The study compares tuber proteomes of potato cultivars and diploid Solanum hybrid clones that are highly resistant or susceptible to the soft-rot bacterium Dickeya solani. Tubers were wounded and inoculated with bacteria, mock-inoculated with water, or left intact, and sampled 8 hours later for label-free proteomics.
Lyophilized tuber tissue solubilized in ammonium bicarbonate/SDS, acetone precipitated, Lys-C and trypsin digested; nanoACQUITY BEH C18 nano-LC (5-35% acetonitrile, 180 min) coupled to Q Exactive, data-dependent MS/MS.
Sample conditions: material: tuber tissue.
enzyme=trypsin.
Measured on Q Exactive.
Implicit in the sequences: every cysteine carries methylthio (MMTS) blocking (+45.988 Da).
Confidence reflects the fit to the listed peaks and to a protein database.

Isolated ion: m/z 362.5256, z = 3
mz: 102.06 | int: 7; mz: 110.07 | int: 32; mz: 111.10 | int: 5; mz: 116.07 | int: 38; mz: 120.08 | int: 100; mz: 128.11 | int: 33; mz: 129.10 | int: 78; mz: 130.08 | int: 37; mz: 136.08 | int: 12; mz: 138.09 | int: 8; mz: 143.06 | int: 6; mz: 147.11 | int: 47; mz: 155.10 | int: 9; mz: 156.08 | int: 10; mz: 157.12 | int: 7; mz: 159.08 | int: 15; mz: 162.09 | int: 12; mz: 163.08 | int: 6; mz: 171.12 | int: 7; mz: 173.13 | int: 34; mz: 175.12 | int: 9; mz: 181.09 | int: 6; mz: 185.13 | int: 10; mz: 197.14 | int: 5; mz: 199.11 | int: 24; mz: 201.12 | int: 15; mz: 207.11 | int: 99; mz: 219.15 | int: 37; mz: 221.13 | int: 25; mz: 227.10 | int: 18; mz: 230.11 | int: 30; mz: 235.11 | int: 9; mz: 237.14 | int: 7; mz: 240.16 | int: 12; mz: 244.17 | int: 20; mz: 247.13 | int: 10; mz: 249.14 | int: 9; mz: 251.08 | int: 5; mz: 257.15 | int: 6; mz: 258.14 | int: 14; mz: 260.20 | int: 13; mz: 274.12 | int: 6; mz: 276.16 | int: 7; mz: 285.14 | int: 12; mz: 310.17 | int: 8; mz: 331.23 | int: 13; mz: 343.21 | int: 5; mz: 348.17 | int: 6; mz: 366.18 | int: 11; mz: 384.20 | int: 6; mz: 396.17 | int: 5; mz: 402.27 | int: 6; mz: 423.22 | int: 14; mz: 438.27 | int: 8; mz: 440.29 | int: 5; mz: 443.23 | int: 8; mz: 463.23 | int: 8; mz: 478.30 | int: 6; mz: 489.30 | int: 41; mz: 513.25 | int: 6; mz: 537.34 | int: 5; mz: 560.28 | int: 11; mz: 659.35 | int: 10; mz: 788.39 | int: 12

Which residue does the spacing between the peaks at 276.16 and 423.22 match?
The match is phenylalanine (F): gap 147.06, residue mass 147.07.

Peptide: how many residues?
Length: 9 residues.

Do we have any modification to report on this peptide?
No, nothing to report.

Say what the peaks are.
147.11 -> y(1) +K, 276.16 -> y(2) +E, 423.22 -> y(3) +F, 560.28 -> y(4) +H, 659.35 -> y(5) +V, 788.39 -> y(6) +E, 443.23 -> y(7) 2+ +P, 201.12 -> b(2) +VT, 129.10 -> y(1)-H2O, 130.08 -> y(1)-NH3, 258.14 -> y(2)-H2O, 173.13 -> a(2), 348.17 -> internal EVH-H2O, 366.18 -> internal EVH, 384.20 -> internal VHF, 463.23 -> internal PEVH, 513.25 -> internal EVHF, 110.07 -> Imm-H, 120.08 -> Imm-F

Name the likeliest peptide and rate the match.
VTPEVHFEK, firm, 99%

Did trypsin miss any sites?
None.